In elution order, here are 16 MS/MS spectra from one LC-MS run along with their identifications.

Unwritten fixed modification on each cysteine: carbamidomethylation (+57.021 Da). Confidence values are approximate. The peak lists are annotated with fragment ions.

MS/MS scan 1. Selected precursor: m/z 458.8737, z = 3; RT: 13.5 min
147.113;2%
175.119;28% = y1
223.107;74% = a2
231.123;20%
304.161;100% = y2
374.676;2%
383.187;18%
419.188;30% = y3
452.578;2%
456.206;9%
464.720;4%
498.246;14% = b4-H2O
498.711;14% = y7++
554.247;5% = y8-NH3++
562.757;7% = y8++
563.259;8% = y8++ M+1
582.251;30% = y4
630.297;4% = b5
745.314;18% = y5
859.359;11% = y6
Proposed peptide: SYKHNYYDER
Posterior probability: 0.99
Precursor mass error: -0.6 ppm
Share of listed intensity explained: 86%
Bond coverage: 8 of 9
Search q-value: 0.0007

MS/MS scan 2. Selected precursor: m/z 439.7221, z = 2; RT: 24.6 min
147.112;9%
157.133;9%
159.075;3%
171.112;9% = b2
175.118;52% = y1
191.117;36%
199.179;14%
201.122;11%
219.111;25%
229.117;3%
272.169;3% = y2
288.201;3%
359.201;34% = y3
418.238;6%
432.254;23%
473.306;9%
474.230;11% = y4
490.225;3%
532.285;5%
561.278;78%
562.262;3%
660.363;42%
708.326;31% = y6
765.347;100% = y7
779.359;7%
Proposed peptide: IGFSDSPR
Posterior probability: 0.99
Precursor mass error: +0.3 ppm
Share of listed intensity explained: 45%
Bond coverage: 6 of 7
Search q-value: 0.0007

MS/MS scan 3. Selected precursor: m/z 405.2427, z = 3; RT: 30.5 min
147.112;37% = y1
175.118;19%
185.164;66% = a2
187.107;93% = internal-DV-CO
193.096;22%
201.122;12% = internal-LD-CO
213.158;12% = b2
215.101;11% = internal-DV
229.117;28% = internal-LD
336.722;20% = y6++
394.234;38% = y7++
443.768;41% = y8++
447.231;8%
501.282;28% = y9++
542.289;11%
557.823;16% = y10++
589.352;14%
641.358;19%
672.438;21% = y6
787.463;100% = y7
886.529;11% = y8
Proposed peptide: VLDVDGKQLVK
Posterior probability: 0.99
Precursor mass error: -1.2 ppm
Share of listed intensity explained: 85%
Bond coverage: 6 of 10
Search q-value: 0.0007

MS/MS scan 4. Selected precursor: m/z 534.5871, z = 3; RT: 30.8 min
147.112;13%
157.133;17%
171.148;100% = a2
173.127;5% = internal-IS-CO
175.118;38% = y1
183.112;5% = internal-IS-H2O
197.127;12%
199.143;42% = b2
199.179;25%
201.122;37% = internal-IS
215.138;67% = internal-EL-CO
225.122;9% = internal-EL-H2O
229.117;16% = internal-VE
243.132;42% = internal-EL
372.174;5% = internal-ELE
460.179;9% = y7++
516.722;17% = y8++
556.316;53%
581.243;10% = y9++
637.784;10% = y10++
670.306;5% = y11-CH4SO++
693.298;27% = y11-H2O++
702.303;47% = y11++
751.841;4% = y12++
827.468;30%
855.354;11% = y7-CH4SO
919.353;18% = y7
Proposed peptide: VVELEISDHEM[Oxidation]ER
Posterior probability: 0.98
Precursor mass error: -0.5 ppm
Share of listed intensity explained: 78%
Bond coverage: 7 of 12
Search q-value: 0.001

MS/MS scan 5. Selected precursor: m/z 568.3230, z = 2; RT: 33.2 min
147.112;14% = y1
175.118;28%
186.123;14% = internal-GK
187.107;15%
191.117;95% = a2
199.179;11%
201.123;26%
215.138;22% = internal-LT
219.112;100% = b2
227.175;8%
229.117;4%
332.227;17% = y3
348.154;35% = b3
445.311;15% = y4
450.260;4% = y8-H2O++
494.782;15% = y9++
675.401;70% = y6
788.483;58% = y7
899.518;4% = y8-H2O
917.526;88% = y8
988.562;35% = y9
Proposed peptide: FAELTELGKK
Posterior probability: 0.99
Precursor mass error: +2.6 ppm
Share of listed intensity explained: 87%
Bond coverage: 7 of 9
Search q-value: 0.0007

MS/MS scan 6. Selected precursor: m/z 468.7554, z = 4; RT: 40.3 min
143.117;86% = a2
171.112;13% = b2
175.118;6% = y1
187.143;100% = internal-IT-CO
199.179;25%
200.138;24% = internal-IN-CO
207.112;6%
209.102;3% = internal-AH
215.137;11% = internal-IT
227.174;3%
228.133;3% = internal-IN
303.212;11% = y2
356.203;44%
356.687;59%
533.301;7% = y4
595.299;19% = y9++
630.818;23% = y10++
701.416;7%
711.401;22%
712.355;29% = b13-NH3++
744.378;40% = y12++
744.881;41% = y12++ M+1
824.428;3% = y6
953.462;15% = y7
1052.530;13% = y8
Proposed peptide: GITINIAHVEYQTEKR
Posterior probability: 0.99
Precursor mass error: +1.3 ppm
Share of listed intensity explained: 73%
Bond coverage: 10 of 15
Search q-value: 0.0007

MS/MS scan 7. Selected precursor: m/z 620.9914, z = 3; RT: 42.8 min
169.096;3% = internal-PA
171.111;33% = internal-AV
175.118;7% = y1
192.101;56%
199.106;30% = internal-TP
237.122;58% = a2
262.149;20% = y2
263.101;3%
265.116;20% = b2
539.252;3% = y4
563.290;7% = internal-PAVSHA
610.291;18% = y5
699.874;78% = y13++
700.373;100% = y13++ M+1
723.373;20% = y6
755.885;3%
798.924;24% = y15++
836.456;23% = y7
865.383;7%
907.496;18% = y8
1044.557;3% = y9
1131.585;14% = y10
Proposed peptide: YTPTPAVSHAILAYNSR
Posterior probability: 0.99
Precursor mass error: -0.3 ppm
Share of listed intensity explained: 87%
Bond coverage: 11 of 16
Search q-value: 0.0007

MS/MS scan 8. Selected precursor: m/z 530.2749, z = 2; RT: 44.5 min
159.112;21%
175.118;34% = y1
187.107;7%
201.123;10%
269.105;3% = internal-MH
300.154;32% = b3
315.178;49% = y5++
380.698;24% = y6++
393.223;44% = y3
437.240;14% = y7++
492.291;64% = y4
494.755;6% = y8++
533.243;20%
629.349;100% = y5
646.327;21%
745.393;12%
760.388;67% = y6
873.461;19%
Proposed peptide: ADIMHVFAR
Posterior probability: 0.99
Precursor mass error: +2.0 ppm
Share of listed intensity explained: 80%
Bond coverage: 7 of 8
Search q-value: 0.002

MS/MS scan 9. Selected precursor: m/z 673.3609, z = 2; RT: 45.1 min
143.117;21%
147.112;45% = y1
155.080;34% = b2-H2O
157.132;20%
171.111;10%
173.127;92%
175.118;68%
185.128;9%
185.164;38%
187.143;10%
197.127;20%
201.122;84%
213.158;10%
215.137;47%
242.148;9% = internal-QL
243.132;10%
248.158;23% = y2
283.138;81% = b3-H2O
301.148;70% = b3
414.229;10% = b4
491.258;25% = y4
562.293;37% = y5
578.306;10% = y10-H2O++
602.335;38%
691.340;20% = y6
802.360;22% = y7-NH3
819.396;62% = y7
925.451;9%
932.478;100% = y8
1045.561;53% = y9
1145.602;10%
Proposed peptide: ATQLLQEAGWTK
Posterior probability: 0.99
Precursor mass error: +2.6 ppm
Share of listed intensity explained: 55%
Bond coverage: 8 of 11
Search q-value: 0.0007

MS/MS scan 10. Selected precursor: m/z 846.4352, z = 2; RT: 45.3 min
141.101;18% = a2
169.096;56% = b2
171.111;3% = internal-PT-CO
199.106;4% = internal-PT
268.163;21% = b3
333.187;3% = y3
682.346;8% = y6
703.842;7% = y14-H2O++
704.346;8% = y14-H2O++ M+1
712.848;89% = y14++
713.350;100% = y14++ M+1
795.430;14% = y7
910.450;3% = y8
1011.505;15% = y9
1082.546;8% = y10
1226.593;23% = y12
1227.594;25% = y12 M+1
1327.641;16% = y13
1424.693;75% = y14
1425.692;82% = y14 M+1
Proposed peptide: APVPTGSATDLTFTASR
Posterior probability: 0.99
Precursor mass error: +1.9 ppm
Share of listed intensity explained: 100%
Bond coverage: 10 of 16
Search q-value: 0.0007

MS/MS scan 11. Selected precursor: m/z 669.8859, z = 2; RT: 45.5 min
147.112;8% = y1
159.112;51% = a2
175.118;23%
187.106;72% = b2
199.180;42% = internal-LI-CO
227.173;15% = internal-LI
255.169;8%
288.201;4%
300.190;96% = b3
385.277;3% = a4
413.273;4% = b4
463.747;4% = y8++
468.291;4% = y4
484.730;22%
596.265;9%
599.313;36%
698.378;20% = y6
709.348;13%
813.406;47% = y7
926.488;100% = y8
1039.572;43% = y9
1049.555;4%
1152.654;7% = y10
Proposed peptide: SVLIIDTEHLAK
Posterior probability: 0.99
Precursor mass error: +1.3 ppm
Share of listed intensity explained: 81%
Bond coverage: 7 of 11
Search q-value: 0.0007

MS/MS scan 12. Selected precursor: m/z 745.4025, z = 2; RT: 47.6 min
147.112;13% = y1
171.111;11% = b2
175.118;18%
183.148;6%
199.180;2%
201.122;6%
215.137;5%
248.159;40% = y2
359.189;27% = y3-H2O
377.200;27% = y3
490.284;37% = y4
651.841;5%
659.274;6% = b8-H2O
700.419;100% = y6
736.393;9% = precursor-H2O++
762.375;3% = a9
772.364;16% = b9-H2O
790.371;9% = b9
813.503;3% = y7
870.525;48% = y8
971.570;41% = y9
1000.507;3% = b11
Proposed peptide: LGGGSM[Oxidation]TGLPIIETK
Posterior probability: 0.99
Precursor mass error: +3.1 ppm
Share of listed intensity explained: 90%
Bond coverage: 9 of 14
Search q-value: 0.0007

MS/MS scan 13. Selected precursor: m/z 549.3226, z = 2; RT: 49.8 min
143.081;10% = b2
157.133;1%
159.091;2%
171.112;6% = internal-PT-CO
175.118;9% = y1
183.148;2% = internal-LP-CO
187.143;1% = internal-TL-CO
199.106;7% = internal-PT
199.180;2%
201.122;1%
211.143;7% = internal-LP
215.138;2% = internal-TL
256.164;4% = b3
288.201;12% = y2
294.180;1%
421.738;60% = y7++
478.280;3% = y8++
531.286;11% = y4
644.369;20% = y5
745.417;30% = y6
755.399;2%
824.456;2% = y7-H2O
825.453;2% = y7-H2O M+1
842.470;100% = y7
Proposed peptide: AALPTLNELR
Posterior probability: 0.99
Precursor mass error: +6.0 ppm
Share of listed intensity explained: 97%
Bond coverage: 7 of 9
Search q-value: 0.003

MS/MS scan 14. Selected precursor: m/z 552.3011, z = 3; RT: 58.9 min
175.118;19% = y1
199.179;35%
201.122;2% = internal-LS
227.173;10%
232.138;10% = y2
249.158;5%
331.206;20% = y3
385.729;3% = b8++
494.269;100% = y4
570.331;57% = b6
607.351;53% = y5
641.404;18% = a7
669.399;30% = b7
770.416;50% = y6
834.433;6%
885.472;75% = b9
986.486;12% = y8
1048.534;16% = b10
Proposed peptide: RGVLSGVTDYLYVGR
Posterior probability: 0.99
Precursor mass error: -1.4 ppm
Share of listed intensity explained: 89%
Bond coverage: 9 of 14
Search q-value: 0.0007

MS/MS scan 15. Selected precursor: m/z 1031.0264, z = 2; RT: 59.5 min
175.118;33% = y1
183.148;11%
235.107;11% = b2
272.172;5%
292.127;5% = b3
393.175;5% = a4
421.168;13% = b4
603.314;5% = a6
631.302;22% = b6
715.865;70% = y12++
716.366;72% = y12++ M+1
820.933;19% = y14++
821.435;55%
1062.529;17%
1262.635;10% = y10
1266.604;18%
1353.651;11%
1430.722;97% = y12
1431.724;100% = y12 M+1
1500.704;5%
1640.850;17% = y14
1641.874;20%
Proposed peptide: YAGEPIPATECLKDVLER
Posterior probability: 0.90
Precursor mass error: +6.5 ppm
Share of listed intensity explained: 77%
Bond coverage: 6 of 17
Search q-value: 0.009

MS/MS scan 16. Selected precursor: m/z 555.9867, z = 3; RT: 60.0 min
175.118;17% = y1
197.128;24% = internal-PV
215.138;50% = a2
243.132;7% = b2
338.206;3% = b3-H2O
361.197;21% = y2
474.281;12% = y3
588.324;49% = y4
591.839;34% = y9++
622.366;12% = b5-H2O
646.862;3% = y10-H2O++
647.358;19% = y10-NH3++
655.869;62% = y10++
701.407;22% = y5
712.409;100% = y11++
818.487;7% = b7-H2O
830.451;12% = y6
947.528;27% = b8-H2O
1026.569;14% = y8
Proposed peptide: ELLQRPVELNIWR
Posterior probability: 0.99
Precursor mass error: +1.2 ppm
Share of listed intensity explained: 100%
Bond coverage: 10 of 12
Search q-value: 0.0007

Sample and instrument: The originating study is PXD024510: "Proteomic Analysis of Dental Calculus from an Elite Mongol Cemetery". The sample: organism: Homo sapiens; material: dental calculus (archaeological); extract: SP3 protein extraction, trypsin digest. Proteins were proteolysed with trypsin. The mass spectrometer was Q Exactive.